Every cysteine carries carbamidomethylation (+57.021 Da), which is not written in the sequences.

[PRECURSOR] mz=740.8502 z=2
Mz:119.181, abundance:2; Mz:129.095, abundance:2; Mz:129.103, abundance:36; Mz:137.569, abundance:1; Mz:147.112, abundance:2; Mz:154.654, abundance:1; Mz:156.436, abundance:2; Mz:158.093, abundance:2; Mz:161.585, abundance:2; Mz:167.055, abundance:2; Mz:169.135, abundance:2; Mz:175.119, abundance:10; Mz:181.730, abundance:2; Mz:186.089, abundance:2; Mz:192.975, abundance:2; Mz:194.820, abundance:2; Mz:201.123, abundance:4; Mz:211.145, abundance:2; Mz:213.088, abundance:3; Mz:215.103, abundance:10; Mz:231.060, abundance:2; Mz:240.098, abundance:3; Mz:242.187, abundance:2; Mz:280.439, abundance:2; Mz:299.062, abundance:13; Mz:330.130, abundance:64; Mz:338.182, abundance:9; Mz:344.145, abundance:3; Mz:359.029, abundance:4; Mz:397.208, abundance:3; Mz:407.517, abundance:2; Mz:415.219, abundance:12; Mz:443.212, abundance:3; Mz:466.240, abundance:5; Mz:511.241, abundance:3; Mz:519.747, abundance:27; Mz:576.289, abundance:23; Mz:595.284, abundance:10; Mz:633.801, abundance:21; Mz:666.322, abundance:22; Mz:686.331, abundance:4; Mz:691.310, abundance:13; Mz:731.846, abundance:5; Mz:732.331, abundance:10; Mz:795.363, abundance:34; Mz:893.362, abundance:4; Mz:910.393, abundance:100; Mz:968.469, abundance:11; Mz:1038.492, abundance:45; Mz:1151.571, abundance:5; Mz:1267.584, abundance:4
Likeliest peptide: VDDLKDEAEQYR
How sure: confident
Modifications: none
Theoretical neutral mass: 1479.6842 Da
Bonds covered: 11 of 11
Taxon: Homo sapiens
Precursor neutral mass: 1479.686 Da
Residues whose order the peaks leave open: none
Peak assignments: 158.093: y1-NH3 | 175.119: y1 | 215.103: b2 | 231.060: int. DD | 242.187: int. LK | 330.130: b3 | 338.182: y2 | 344.145: int. DDL | 415.219: a4 | 443.212: b4 | 466.240: y3 | 519.747: y8++ | 576.289: y9++ | 595.284: y4 | 633.801: y10++ | 666.322: y5 | 686.331: b6 | 691.310: y11++ | 731.846: parent-H2O++ | 732.331: parent-NH3++ | 795.363: y6 | 893.362: y7-NH3 | 910.393: y7 | 1038.492: y8 | 1151.571: y9

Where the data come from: Taxon: Homo sapiens. Precursors were fragmented using HCD.